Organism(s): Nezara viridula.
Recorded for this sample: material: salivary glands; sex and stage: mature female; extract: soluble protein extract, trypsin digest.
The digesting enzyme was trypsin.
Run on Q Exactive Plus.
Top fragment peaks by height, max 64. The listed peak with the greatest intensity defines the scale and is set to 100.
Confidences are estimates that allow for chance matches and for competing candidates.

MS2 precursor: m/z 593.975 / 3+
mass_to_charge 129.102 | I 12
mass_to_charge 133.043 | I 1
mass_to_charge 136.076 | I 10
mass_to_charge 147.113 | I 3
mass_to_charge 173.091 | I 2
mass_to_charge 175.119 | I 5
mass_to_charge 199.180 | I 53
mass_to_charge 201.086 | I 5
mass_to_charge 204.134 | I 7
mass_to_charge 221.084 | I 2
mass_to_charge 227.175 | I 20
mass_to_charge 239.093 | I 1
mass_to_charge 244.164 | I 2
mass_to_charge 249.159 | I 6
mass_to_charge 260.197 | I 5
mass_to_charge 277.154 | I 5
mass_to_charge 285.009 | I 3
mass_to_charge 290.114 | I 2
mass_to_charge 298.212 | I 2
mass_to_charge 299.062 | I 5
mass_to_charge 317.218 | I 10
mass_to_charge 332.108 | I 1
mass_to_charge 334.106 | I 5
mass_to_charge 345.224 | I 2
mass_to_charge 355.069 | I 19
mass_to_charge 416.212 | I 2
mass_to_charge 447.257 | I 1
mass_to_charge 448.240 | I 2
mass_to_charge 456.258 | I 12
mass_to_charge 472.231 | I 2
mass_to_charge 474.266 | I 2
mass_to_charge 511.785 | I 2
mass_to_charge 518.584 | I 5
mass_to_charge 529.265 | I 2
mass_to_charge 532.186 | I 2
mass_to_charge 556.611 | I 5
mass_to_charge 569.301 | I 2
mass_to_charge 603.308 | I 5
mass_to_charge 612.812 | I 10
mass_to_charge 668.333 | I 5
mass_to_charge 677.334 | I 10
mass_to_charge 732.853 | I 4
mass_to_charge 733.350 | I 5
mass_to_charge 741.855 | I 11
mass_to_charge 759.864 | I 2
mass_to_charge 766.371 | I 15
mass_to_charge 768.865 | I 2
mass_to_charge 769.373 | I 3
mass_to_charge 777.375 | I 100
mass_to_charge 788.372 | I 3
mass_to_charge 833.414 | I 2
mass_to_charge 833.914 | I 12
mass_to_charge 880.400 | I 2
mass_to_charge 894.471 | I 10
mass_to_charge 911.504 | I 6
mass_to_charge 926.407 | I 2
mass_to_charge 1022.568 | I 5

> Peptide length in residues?
Peptide length = 15 residues.

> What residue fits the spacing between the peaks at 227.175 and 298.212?
Subtraction gives 71.037, which matches the residue mass of alanine (A) (71.037).

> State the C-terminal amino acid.
Arginine (R)

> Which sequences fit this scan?
LIAEESDKKYEEVAR
Confidence: 99%

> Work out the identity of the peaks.
136.08 Y immonium, 173.09 internal AE-CO, 175.12 y_1, 199.18 a_2, 201.09 internal AE, 227.18 b_2, 298.21 b_3, 332.11 internal ESD, 345.22 y_3, 456.26 y_4-H2O, 474.27 y_4, 511.79 y_8^2+, 518.58 y_13^3+, 569.30 y_9^2+, 603.31 y_5, 612.81 y_10^2+, 668.33 y_11-H2O^2+, 677.33 y_11^2+, 732.85 y_12-H2O^2+, 733.35 y_12-NH3^2+, 741.86 y_12^2+, 766.37 y_6, 768.87 y_13-NH3^2+, 769.37 y_13-NH3^2+ iso1, 777.38 y_13^2+, 833.91 y_14^2+, 894.47 y_7, 1022.57 y_8